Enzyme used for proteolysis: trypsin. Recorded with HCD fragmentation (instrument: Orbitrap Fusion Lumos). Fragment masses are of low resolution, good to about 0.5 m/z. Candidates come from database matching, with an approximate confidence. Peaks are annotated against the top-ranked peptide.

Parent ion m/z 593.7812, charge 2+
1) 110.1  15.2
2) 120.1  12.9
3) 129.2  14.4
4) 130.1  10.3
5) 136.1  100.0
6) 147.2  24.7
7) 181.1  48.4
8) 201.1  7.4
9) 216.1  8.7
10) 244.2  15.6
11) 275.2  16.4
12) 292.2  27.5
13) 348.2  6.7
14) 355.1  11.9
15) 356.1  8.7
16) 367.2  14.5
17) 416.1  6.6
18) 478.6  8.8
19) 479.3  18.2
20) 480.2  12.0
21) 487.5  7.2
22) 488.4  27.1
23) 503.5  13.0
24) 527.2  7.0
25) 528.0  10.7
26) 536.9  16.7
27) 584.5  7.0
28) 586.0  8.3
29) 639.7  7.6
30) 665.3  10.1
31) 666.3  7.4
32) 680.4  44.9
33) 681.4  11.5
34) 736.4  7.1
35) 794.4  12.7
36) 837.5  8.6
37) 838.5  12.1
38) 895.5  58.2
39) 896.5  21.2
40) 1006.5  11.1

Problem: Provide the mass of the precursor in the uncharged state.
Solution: The value is 1185.548 Da, the product of (m/z − 1.00728) and 2.

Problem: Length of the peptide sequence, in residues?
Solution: Length: 10 residues.

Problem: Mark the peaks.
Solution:
y1+ +K	147.2
y3+ +GY	367.2
y6+ +PCI	680.4
y7+ +N	794.4
y8+ +T	895.5
b2+ +YQ	292.2
y1-H2O+	129.2
y9-NH3+	1006.5
b2-NH3+	275.2
a4+	479.3
y6+ isotope	681.4
y8+ isotope	896.5

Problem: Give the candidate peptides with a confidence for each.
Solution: YQTNPCIGYK (near certain)

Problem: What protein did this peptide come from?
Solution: Integrin beta-5 (Itgb5, O70309), residues 197 to 206.

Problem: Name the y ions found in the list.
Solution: y1, y3, y6, y7 and y8.